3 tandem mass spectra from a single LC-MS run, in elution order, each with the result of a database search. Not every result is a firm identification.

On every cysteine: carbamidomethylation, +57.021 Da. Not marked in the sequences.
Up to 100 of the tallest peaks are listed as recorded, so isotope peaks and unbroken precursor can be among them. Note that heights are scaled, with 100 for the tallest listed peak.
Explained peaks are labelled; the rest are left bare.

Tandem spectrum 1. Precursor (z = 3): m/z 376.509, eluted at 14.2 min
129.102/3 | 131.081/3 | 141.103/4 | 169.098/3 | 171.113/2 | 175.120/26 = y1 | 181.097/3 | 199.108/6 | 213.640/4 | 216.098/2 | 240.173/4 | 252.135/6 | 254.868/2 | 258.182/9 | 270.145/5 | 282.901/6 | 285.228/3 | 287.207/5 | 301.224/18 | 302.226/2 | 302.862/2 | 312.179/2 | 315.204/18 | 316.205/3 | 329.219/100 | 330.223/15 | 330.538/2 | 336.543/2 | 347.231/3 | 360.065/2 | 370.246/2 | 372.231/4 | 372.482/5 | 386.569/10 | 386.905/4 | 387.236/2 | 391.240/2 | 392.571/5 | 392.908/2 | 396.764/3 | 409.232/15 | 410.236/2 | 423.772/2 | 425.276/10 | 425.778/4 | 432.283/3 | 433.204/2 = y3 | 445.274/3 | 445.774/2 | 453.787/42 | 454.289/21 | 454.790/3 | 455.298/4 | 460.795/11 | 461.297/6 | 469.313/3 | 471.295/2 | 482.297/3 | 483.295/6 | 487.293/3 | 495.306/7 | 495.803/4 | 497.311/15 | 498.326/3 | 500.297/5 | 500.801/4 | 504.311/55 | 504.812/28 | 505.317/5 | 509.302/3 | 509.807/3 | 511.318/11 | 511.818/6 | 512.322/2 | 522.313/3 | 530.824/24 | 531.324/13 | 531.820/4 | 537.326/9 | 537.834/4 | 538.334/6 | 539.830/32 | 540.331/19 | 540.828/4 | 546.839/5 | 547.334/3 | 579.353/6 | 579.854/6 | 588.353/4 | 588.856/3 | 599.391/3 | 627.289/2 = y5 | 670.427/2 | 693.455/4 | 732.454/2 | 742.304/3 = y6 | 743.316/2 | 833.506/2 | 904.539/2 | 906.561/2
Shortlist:
- LNSAN[+0.9840]GHEER | 0.75

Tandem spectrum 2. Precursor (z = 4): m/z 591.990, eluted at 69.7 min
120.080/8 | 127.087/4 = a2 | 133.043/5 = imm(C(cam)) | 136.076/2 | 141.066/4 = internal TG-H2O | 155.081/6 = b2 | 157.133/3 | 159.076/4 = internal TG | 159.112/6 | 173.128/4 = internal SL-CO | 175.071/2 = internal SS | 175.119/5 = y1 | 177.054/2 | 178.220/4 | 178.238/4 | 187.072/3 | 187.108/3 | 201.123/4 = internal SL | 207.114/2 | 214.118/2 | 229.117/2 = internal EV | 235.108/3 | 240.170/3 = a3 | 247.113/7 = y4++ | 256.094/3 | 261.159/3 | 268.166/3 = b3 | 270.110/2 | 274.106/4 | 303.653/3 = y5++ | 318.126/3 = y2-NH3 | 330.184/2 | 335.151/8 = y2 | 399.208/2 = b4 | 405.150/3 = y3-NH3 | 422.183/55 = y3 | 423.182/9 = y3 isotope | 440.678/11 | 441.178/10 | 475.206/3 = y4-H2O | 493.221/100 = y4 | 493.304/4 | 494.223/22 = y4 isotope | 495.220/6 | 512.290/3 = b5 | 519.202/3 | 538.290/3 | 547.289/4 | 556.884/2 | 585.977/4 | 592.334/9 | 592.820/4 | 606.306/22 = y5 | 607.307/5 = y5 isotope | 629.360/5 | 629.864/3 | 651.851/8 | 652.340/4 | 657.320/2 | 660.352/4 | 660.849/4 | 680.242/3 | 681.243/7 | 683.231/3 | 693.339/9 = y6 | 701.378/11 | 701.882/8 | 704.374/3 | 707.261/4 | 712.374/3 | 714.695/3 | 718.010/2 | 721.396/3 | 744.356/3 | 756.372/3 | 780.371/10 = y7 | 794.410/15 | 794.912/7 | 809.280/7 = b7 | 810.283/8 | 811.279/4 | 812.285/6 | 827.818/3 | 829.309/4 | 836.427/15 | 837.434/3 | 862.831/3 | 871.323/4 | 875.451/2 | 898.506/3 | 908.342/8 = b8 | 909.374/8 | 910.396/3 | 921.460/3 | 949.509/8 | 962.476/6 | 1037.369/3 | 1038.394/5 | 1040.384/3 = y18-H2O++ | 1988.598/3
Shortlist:
- GPIMLDEVECTGTESSLASCR plus an iron(III) ion in place of three protons (+52.911 Da), site not determined | 0.90

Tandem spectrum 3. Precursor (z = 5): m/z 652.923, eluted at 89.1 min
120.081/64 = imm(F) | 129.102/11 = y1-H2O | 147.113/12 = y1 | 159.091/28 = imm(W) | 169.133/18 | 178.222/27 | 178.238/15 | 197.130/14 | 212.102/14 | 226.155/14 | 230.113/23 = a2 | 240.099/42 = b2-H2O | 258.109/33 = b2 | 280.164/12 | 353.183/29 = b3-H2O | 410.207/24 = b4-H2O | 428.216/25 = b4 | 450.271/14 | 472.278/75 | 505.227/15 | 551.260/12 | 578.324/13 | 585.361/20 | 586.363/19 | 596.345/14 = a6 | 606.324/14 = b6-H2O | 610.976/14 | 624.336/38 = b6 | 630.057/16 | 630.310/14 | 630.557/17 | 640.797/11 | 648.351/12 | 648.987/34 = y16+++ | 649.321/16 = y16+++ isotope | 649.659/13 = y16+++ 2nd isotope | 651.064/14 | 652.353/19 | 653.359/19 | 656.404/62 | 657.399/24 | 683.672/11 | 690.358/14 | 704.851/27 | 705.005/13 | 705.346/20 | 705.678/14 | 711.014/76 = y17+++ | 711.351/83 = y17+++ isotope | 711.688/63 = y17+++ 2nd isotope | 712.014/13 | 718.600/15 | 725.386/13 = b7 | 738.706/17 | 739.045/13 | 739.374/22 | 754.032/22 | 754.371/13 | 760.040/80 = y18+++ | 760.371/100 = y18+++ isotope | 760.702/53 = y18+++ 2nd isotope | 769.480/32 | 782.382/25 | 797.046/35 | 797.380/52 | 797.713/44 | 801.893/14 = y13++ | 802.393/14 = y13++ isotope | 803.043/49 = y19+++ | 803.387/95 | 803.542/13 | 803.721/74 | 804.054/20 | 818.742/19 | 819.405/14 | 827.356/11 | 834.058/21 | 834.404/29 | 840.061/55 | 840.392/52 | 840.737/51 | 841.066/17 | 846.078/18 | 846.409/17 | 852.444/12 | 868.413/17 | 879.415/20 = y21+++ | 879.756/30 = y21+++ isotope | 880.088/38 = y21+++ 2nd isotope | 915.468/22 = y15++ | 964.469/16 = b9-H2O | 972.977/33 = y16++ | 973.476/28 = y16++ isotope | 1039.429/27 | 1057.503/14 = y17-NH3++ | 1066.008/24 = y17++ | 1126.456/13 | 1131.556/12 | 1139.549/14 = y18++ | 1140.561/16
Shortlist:
- EQLGPVTQEFWDNLEKETASLRQEM[+15.9949]HK as its M+1 isotope | 0.90
Calculated monoisotopic mass: 3258.5615 Da; Share of listed intensity explained: 44%; Bond coverage: 11 of 26; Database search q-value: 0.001

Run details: Source species: Mus musculus. The study examines how small extracellular vesicles released by pancreatic beta cells exposed to pro-inflammatory cytokines affect beta-cell function and islet inflammation. Proteomics compared small EVs from cytokine-treated and untreated MIN6 mouse beta cells. Digestion: trypsin. The instrument in this experiment was Orbitrap Fusion Lumos; ions were fragmented by HCD.